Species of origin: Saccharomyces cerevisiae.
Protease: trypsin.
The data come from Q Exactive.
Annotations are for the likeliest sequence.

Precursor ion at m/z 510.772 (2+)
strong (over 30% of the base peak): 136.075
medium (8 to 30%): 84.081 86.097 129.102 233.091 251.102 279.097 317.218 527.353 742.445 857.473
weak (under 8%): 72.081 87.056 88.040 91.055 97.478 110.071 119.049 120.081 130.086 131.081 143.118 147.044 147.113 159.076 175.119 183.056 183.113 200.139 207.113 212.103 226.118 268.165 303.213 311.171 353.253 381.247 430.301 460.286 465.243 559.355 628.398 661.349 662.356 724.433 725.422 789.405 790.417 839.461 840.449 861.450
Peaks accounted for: [(147.113, "y1 +K"), (317.218, "y3 +GI"), (430.301, "y4 +L"), (527.353, "y5 +P"), (628.398, "y6 +T"), (742.445, "y7 +N"), (857.473, "y8 +D"), (279.097, "b2 +YD"), (129.102, "y1-H2O"), (130.086, "y1-NH3"), (724.433, "y7-H2O"), (725.422, "y7-NH3"), (839.461, "y8-H2O"), (840.449, "y8-NH3"), (251.102, "a2"), (268.165, "internal PLG"), (381.247, "internal PLGI"), (84.081, "immonium K-NH3"), (86.097, "immonium L/I"), (87.056, "immonium N"), (88.040, "immonium D"), (136.075, "immonium Y")]
Best hit: YDNTPLGIK
Certainty: 0.99
Other possibilities: -
PTMs: none
Molecular formula: C46H73N11O15
Calculated monoisotopic mass: 1019.5288 Da
Matched intensity: 74%
Bond coverage: 7 of 8
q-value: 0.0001
Source protein: Nuclear protein localization protein 4 (NPL4, P33755)
Precursor neutral mass: 1019.529 Da
Stretches of unproven order: G7-I8